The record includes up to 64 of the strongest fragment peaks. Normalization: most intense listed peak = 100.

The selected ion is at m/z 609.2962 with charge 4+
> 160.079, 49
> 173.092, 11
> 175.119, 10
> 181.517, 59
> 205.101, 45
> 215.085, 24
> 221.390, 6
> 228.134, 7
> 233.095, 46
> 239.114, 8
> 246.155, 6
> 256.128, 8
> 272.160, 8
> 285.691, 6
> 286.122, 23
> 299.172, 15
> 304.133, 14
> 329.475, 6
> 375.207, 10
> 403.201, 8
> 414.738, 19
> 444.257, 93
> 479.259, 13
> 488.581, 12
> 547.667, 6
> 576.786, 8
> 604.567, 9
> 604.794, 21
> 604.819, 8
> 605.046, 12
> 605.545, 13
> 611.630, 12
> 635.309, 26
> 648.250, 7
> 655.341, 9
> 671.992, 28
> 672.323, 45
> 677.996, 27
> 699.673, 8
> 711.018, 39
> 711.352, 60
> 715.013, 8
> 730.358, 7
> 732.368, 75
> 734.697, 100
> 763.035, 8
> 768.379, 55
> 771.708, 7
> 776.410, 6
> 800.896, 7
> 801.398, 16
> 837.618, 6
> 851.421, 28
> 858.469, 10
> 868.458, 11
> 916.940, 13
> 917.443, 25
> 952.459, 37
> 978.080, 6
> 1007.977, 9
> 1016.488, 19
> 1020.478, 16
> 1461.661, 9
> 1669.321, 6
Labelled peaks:
y1 +R 175.12
y4 +PAT 444.26
y7^2 +LRD 414.74
y8^2 +E 479.26
y12^2 732.37
y12^3 488.58
y13^2 +H 800.90
y14^2 +T 851.42
y15^2 +M 916.94
y15^3 611.63
y16^2 +A 952.46
y16^3 635.31
y17^2 +Q 1016.49
y17^3 678.00
y18^3 +V 711.02
y19^3 +A 734.70
y20^3 +T 768.38
b2 +MT 233.10
b3 +A 304.13
b4 +V 403.20
y17-17^2 1007.98
b2-18 215.09
b3-18 286.12
a2 205.10
a4 375.21
prec-18^4 604.79
prec-17^4 605.05
internal TA 173.09
internal VQ 228.13
internal TH 239.11
internal TAV 272.16
internal AVQ 299.17
y18^3 13C 711.35
y15^2 13C 917.44
Assignment: MTAVQAMTHPFFDELRDPATR, probability 99%
Mods: none | Chemical formula: C106H164N30O32S2 | Precursor mass error: -0.5 ppm | Explained intensity: 70% | Cleavages seen: 13 of 20 | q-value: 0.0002 | Neutral mass: 2433.156 Da | Residues whose order the peaks leave open: P10-D13, L15-D17, P18-T20

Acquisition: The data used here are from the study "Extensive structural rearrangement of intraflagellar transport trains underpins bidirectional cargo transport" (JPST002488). Taxon: Chlamydomonas reinhardtii. Recorded for this sample: strain: CC-4422 (dhc1b-3, mt+); genotype: dhc1b-3 temperature-sensitive dynein-2 heavy chain mutant; material: cilia; treatment: 34 °C for 10 hours, in situ DSSO cross-linking; medium: Tris-acetate-phosphate (TAP); extract: DSSO cross-linked peptides, size exclusion chromatography fraction; fraction: SEC C4. Enzyme: trypsin. Which instrument? Orbitrap Eclipse.